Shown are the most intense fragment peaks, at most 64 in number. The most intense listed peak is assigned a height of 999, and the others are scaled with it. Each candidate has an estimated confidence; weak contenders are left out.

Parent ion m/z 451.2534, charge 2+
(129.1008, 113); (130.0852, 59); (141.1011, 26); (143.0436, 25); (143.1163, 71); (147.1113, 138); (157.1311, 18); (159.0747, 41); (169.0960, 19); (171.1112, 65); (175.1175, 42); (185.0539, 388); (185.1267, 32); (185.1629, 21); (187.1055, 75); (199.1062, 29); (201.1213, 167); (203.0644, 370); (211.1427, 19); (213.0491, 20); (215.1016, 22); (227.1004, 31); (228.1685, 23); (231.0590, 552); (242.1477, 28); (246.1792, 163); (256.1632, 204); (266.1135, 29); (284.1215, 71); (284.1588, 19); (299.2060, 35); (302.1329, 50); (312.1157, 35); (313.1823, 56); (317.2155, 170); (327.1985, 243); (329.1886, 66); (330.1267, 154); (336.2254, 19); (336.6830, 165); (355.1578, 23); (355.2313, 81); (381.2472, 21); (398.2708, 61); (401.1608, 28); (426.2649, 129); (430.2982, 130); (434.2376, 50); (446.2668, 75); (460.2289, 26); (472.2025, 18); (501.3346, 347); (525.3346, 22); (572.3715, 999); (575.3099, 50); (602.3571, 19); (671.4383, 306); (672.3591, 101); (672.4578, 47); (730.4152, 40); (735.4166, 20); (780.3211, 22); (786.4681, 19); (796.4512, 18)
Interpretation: DDVAALAVK
Estimated confidence: near certain
Modified residues: none
Molecular formula: C39H68N10O14
Calculated mass: 900.4916 Da
Share of listed intensity explained: 70%
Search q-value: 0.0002
Residues the ladder does not order: none
Fragment ions:
m/z 129.1008: y1-H2O
m/z 130.0852: y1-NH3
m/z 143.1163: VA-CO internal
m/z 147.1113: y1
m/z 157.1311: AL-CO internal
m/z 171.1112: VA internal
m/z 185.1267: AL internal
m/z 187.1055: DV-CO internal
m/z 203.0644: a2
m/z 213.0491: b2-H2O
m/z 215.1016: DV internal
m/z 228.1685: y2-H2O
m/z 231.0590: b2
m/z 242.1477: VAA internal
m/z 246.1792: y2
m/z 256.1632: AAL internal
m/z 299.2060: y3-H2O
m/z 302.1329: a3
m/z 312.1157: b3-H2O
m/z 317.2155: y3
m/z 327.1985: AALA internal
m/z 330.1267: b3
m/z 336.2254: y7 2+
m/z 355.2313: VAAL internal
m/z 401.1608: b4
m/z 430.2982: y4
m/z 472.2025: b5
m/z 501.3346: y5
m/z 572.3715: y6
m/z 671.4383: y7
m/z 786.4681: y8

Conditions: Digest: trypsin. How were the spectra acquired? On Orbitrap Exploris 480, using HCD.